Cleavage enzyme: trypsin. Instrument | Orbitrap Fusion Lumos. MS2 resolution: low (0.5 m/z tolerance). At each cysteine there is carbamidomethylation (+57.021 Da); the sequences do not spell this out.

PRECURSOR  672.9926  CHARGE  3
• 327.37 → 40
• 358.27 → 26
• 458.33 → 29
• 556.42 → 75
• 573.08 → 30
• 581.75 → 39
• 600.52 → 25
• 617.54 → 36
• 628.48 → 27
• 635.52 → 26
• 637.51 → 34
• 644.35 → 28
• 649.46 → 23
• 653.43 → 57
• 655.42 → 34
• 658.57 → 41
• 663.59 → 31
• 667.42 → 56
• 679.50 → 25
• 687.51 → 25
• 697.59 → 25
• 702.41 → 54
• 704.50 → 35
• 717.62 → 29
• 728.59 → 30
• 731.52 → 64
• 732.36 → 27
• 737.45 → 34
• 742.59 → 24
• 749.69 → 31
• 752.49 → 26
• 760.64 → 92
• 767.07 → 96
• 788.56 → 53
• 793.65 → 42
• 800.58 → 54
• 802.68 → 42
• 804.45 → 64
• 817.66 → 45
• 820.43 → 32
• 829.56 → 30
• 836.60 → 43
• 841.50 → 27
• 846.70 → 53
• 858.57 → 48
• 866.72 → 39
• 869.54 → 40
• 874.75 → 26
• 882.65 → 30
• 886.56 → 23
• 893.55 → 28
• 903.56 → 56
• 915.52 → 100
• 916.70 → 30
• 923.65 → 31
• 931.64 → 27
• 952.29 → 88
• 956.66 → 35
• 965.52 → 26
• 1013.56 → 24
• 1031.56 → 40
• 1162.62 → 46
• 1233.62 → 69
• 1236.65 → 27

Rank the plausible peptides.
LANDAADIAMQVHGGAGFMK
Confidence in the match: confident, 99%
Runners-up: -

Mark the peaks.
556.42 = b6; 581.75 = y11++; 617.54 = y12++; 635.52 = y19+++; 649.46 = y7-H2O; 667.42 = y7; 704.50 = b14++; 731.52 = y14++; 767.07 = y15++; 802.68 = y16++; 804.45 = y8; 886.56 = y9-NH3; 903.56 = y9; 1031.56 = y10; 1162.62 = y11; 1233.62 = y12

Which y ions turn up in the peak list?
y7, y8, y9, y10, y11, y12, y14, y15, y16 and y19.

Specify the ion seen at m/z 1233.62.
The ion y12 gives the peak at m/z 1233.62; it corresponds to the last 12 residues (AMQVHGGAGFMK), charge 1+.

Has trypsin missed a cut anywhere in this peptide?
No, none.

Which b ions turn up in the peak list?
b6 and b14.